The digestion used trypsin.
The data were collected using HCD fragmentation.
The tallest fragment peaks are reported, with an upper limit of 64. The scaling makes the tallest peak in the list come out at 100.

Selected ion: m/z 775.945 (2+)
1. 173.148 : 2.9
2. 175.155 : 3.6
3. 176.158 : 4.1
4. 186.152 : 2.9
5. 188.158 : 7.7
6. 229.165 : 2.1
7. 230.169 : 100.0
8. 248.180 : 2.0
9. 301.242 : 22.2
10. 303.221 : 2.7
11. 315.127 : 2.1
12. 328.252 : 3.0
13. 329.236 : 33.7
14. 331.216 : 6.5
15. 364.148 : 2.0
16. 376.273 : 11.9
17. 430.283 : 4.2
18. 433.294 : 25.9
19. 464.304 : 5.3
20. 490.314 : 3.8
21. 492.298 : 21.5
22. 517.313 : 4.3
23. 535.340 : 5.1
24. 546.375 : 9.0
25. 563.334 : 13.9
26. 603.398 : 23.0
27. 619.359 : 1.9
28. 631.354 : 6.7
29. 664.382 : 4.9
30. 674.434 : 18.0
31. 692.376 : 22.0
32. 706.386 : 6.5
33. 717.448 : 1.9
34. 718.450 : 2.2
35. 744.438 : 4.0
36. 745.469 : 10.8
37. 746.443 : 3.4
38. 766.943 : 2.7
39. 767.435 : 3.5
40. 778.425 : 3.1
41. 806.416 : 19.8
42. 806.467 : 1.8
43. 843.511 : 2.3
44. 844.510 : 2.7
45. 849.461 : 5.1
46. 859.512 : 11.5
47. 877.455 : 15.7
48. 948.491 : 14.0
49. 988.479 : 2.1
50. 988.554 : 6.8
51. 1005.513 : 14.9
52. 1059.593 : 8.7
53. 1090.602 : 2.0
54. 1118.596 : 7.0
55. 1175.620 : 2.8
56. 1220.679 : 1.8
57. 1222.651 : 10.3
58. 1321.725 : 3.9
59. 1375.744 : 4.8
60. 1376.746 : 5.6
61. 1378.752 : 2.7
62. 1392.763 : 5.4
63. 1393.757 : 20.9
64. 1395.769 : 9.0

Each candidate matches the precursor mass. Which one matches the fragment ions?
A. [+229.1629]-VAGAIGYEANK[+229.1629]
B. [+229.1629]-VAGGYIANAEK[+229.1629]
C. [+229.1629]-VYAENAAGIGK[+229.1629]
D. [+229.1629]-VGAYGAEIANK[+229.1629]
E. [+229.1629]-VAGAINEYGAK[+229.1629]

C. The counts of b and y ions that match are 5 for A, 4 for B, 20 for C, 7 for D and 4 for E.

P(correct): 99%
Interpreted peaks: {"whole tag": 230.169, "b1": 329.236, "y2": 433.294, "y4": 603.398, "a1": 301.242, "b4": 692.376, "b2": 492.298, "b5": 806.416, "y5": 674.434, "b6": 877.455, "b8": 1005.513, "b7": 948.491, "b3": 563.334, "y1": 376.273, "y7": 859.512, "y6": 745.469, "y10": 1222.651, "y3": 546.375, "y9": 1059.593, "b9": 1118.596, "y8": 988.554, "a2": 464.304, "a3": 535.340, "a6": 849.461, "a4": 664.382, "parent-NH3^2": 767.435, "a5": 778.425, "b10": 1175.620, "parent-H2O^2": 766.943, "b8-NH3": 988.479, "internal AEN": 315.127, "internal YAE": 364.148, "a9": 1090.602}